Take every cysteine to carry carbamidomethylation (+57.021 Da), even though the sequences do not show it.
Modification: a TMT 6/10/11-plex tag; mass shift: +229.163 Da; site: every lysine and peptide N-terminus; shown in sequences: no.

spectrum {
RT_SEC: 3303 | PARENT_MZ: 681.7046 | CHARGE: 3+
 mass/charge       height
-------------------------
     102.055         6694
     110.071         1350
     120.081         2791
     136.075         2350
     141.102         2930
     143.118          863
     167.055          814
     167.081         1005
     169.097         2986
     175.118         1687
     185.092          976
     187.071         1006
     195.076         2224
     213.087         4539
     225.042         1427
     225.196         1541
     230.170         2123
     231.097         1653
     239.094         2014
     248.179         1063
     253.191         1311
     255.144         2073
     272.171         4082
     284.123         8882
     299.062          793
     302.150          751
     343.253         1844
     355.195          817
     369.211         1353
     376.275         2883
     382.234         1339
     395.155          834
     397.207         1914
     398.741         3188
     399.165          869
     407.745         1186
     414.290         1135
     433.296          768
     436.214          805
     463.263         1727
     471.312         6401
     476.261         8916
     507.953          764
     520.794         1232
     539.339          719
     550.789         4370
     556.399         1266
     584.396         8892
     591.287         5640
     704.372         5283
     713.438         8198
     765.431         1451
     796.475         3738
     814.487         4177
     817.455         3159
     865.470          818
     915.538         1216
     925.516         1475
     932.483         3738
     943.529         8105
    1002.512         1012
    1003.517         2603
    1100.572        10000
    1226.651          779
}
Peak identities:
* 175.118 = y1+ +R
* 272.171 = y2+ +P
* 476.261 = y4+ +GF
* 591.287 = y5+ +D
* 704.372 = y6+ +L
* 817.455 = y7+ +L
* 932.483 = y8+ +D
* 1003.517 = y9+ +A
* 1100.572 = y10+ +P
* 550.789 = y10++
* 343.253 = b1+ +L
* 414.290 = b2+ +A
* 471.312 = b3+ +G
* 584.396 = b4+ +I
* 713.438 = b5+ +E
* 814.487 = b6+ +T
* 943.529 = b7+ +E
* 1226.651 = b10+ +PAD
* 255.144 = y2-NH3+
* 796.475 = b6-H2O+
* 925.516 = b7-H2O+
* 556.399 = a4+
* 915.538 = a7+
* 141.102 = int(PA-CO)
* 169.097 = int(PA)
* 187.071 = int(AD)
* 213.087 = int(ET-H2O)
* 231.097 = int(ET)
* 284.123 = int(PAD)
* 302.150 = int(GFP)
* 397.207 = int(PADL)
* 102.055 = immonium E
* 120.081 = immonium F
* 230.170 = tag ion
Peptide: LAGIETEPADLLDGFPR (confident, 99%)
PTMs: only the fixed ones; Mass error: +1.6 ppm; Cleavages seen: 15 of 16; Protein match: Epoxyqueuosine reductase (DQK91_09475, A0A6P1ZHM7); Organism: Oceanidesulfovibrio marinus; Precursor neutral mass: 2042.092 Da; Order not fixed by the main ion series: G14-F15

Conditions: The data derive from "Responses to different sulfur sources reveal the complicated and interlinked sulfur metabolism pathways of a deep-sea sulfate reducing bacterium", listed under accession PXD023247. The origin of the sample is Oceanidesulfovibrio marinus. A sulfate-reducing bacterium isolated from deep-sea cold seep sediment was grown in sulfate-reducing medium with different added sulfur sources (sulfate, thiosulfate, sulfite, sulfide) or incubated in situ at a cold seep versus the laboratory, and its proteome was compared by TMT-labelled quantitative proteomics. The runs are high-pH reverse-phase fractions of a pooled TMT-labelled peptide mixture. Sample details: run type: fraction series; strain: CS1; material: cells. The proteins had been digested by trypsin. MS instrument: Q Exactive Plus | fragmentation: HCD.